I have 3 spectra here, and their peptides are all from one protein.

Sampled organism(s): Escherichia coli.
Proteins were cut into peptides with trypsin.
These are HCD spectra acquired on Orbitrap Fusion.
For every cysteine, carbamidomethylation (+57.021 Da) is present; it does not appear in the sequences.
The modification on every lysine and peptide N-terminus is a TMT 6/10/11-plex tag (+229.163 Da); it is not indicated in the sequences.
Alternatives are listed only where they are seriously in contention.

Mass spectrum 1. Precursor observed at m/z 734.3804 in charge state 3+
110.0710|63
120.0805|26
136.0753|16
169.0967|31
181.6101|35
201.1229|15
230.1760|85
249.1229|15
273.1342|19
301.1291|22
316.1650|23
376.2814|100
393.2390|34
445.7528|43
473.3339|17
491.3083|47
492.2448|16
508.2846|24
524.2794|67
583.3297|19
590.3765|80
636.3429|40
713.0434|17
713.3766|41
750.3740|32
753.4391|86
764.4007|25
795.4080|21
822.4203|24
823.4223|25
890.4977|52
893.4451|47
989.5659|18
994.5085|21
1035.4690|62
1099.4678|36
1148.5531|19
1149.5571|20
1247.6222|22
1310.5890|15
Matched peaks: 110.0710 is imm(H) | 136.0753 is imm(Y) | 273.1342 is HY-CO internal | 301.1291 is HY internal | 376.2814 is y(1) | 393.2390 is b(1) | 445.7528 is y(5)²⁺ | 491.3083 is y(2) | 524.2794 is b(2) | 590.3765 is y(3) | 713.0434 is precursor-CH4SO³⁺ | 713.3766 is precursor-CH4SO³⁺ 13C | 750.3740 is b(4) | 753.4391 is y(4) | 890.4977 is y(5) | 989.5659 is y(6) | 1035.4690 is b(7)-CH4SO | 1099.4678 is b(7) | 1148.5531 is b(8)-CH4SO | 1149.5571 is b(8)-CH4SO 13C | 1247.6222 is b(9)-CH4SO
Suggested sequence: YMPESM[Oxidation]DIVHYVDK (0.99)

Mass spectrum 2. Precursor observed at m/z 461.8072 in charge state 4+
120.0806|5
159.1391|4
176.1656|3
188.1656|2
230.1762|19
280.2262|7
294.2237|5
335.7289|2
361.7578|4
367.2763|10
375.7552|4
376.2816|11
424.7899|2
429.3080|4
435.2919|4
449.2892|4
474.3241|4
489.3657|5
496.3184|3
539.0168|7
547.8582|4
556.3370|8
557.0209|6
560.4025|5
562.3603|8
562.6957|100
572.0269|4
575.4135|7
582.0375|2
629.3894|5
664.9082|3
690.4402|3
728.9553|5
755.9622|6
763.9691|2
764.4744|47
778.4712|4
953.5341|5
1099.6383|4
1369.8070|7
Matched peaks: 120.0806 is imm(F) | 294.2237 is b(1)²⁺ | 367.2763 is y(2)²⁺ | 375.7552 is b(2)²⁺ | 376.2816 is y(1) | 424.7899 is y(3)²⁺ | 449.2892 is b(3)²⁺ | 474.3241 is y(4)²⁺ | 547.8582 is y(5)²⁺ | 556.3370 is b(5)²⁺ | 629.3894 is y(6)²⁺
Suggested sequence: KYFVDKK (0.99)

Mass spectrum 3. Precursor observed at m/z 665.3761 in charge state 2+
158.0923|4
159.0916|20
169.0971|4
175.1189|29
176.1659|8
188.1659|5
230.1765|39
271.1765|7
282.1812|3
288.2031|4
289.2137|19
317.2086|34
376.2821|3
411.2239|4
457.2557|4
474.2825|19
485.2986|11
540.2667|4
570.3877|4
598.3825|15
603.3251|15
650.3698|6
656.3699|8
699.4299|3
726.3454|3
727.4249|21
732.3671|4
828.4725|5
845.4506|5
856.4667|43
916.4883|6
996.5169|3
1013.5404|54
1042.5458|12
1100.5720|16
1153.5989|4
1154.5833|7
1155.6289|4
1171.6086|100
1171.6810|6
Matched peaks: 158.0923 is y(1)-NH3 | 159.0916 is imm(W) | 169.0971 is PA internal | 175.1189 is y(1) | 271.1765 is y(2)-NH3 | 282.1812 is PAI internal | 288.2031 is y(2) | 411.2239 is PAIE internal | 457.2557 is y(3)-NH3 | 474.2825 is y(3) | 540.2667 is PAIEE internal | 598.3825 is b(4) | 603.3251 is y(4) | 656.3699 is precursor-H2O²⁺ | 726.3454 is PAIEEW internal | 727.4249 is b(5) | 732.3671 is y(5) | 828.4725 is a(6) | 845.4506 is y(6) | 856.4667 is b(6) | 916.4883 is y(7) | 996.5169 is y(8)-NH3 | 1013.5404 is y(8) | 1042.5458 is b(7) | 1155.6289 is b(8)
Suggested sequence: SPAIEEWLR (0.99)

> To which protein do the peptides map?
Glutaredoxin 2 (grxB, P0AC61).

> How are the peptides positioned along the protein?
YMPESMDIVHYVDK (58-71), SPAIEEWLR (83-91), KYFVDKK (120-126).

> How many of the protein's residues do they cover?
30 of 215 residues, which is 14%.